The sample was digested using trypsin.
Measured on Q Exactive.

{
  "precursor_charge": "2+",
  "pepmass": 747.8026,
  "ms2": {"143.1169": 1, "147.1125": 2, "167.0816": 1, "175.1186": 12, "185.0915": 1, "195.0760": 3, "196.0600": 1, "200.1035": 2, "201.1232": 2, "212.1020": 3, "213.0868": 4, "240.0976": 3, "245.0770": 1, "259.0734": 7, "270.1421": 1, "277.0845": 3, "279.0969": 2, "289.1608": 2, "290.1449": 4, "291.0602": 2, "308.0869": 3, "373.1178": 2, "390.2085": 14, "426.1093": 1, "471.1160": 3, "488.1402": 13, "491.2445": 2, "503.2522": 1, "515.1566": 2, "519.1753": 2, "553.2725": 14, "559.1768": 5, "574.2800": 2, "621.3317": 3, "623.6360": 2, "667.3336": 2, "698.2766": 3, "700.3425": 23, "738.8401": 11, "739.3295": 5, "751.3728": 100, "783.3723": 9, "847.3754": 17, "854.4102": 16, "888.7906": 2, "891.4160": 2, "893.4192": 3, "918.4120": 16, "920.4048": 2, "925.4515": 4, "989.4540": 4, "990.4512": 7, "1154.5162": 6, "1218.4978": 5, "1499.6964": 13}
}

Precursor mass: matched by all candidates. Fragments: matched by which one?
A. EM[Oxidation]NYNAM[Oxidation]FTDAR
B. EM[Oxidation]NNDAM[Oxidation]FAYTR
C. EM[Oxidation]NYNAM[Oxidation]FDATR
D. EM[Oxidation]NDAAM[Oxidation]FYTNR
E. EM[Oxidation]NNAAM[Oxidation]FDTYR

Candidate D, EM[Oxidation]NDAAM[Oxidation]FYTNR.

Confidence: confident, 99%
Identified fragments: y5 = 700.3425 | y6 = 847.3754 | y7-CH4SO = 854.4102 | y7 = 918.4120 | y4 = 553.2725 | y3 = 390.2085 | b4-H2O = 488.1402 | y1 = 175.1186 | y6-CH4SO = 783.3723 | b2-H2O = 259.0734 | y10-CH4SO = 1154.5162 | b5-H2O = 559.1768 | y8-CH4SO = 925.4515 | b2-CH4SO = 213.0868 | y8 = 989.4540 | b2 = 277.0845 | b3-H2O = 373.1178 | y2 = 289.1608